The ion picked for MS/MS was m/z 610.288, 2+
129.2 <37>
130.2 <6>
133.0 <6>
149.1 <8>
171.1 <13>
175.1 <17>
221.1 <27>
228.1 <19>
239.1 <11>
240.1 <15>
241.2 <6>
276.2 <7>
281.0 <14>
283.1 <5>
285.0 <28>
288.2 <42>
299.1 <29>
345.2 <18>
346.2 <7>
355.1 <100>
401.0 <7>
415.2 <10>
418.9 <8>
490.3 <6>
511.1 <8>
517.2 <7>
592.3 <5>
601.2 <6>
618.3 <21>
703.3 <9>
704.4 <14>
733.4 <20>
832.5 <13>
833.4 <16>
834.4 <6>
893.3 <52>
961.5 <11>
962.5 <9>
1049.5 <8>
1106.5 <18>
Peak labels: 175.1 (y1+ +R); 288.2 (y2+ +I); 490.3 (y4+ +SD); 618.3 (y5+ +Q); 733.4 (y6+ +D); 893.3 (y7+ +C[+57.0215]); 1049.5 (y9+ +GV); 1106.5 (y10+ +G); 171.1 (b2+ +LG); 228.1 (b3+ +G)
Sequence: LGGVC[+57.0215]DQSDIR
Estimated confidence: 99%
Modified residues: carbamidomethylation on C5 | Chemical formula: C48H82N16O19S | Bonds covered: 9 of 10 | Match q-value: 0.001 | Protein match: Lon protease homolog 2, peroxisomal (LONP2, Q86WA8) | Species: Homo sapiens | Observed mass: 1218.561 Da

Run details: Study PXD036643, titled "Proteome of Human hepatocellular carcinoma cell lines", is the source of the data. Origin (species): Homo sapiens. Experimental condition: run type: fraction series; strain: HCCLM3; material: cultured cells; health: hepatocellular carcinoma; medium: DMEM with 10% fetal bovine serum; extract: whole-cell lysate tryptic peptides, high-pH reversed-phase fractionated; fraction: 1. For digestion, trypsin was used. Fragmentation by HCD; spectra measured on Q Exactive HF. Fragment tolerance: 0.5 m/z.